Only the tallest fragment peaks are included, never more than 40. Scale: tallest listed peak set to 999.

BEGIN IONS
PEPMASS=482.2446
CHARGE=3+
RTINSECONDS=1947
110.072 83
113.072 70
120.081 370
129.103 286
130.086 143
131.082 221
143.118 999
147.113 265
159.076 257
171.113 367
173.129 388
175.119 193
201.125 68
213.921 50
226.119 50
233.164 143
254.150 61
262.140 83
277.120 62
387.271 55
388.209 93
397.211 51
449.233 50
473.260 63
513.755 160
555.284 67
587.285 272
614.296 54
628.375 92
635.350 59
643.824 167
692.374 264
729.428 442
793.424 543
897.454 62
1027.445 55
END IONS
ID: ASIFEHDRNIDK (confidence 0.99)
PTMs: none
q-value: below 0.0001
Observed mass: 1443.712 Da
Order taken from the database: A1-S2, H6-I10
Assigned peaks: y1 at 147.113, y2 at 262.140, y7 at 897.454, y7^2+ at 449.233, y8^2+ at 513.755, y9^2+ at 587.285, y10^2+ at 643.824, b2 at 159.076, y1-18 at 129.103, y1-17 at 130.086, b3-18 at 254.150, a2 at 131.082, imm(H) at 110.072, imm(F) at 120.081

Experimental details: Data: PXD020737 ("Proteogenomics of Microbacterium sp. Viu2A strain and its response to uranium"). The analysed material came from Microbacterium sp. Proteins separated briefly by SDS-PAGE, excised as polyacrylamide bands, trypsin-digested; peptides analysed by nanoLC-MS/MS on a Q Exactive HF with a 180-min gradient. The sample: strain: Viu2A. Protein cleavage by trypsin. MS used: Q Exactive HF.